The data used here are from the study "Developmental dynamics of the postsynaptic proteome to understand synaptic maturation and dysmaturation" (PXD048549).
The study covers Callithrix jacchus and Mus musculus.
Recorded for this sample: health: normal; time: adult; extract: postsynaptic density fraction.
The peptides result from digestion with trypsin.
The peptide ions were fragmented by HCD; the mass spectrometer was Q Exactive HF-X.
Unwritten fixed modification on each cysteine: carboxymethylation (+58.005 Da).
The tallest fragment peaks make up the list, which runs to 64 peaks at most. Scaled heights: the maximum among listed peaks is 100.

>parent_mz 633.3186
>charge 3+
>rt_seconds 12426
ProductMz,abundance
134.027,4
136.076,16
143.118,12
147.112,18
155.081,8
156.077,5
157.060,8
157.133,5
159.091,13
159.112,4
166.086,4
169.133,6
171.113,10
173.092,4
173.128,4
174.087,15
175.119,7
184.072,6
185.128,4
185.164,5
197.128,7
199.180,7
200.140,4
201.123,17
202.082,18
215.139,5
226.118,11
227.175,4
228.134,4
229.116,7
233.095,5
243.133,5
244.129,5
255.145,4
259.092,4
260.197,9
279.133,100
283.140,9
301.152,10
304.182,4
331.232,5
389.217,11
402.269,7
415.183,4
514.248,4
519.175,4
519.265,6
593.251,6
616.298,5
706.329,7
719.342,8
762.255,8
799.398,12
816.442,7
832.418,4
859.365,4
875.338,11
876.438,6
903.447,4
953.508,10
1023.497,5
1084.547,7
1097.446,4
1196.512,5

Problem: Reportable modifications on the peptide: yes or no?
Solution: No, there is none to report.

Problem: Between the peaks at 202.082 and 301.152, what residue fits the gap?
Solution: gap=99.070; residue=valine (V); residue mass=99.068

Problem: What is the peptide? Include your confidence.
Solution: NSVGLEDVMHEDAVAALK (almost certain)

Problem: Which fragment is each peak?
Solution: y1 = 147.112, a2 = 174.087, b2-H2O = 184.072, b2 = 202.082, SVG-H2O internal = 226.118, SVG internal = 244.129, y2 = 260.197, b3-H2O = 283.140, b3 = 301.152, y3 = 331.232, y4 = 402.269, GLED internal = 415.183, y15^2+ = 799.398, y8 = 816.442, y9 = 953.508, y10 = 1084.547

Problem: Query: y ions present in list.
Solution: y1, y2, y3, y4, y8, y9, y10 and y15.

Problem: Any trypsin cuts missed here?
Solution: It has none.